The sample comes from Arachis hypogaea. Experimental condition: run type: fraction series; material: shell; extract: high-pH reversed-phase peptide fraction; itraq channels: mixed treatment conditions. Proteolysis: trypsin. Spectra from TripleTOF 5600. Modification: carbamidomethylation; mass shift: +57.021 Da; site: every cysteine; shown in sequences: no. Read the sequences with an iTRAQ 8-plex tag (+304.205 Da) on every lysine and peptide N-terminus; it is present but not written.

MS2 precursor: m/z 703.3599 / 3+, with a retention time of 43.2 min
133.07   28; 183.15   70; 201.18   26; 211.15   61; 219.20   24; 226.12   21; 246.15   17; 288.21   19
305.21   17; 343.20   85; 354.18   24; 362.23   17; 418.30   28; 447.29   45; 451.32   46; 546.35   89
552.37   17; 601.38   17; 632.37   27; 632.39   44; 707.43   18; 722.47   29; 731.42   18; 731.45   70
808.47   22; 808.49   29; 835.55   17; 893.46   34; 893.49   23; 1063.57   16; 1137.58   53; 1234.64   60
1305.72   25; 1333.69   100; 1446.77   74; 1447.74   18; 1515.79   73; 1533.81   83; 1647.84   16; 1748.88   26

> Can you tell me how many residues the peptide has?
Peptide length = 16 residues.

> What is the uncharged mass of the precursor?
Using (m/z − 1.00728) × 3, the mass is 2107.058 Da.

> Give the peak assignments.
1333.69 (b9) | 343.20 (y3) | 1533.81 (b11) | 1446.77 (b10) | 1515.79 (b11-18) | 1234.64 (b8) | 1137.58 (b7) | 1748.88 (b13-17) | 362.23 (b1) | 246.15 (y2) | 1647.84 (b12-17)

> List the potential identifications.
GIDRDFEPVLSMTPLN [99%]

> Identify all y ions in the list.
y2 and y3.

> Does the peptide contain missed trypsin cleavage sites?
Uncut after R4; total 1.

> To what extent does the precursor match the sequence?
Against the calculated m/z of 703.3715, the error is -16.5 ppm.

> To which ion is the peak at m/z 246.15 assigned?
mz=246.15; ion=y2; description=the last 2 residues (LN), charge 1+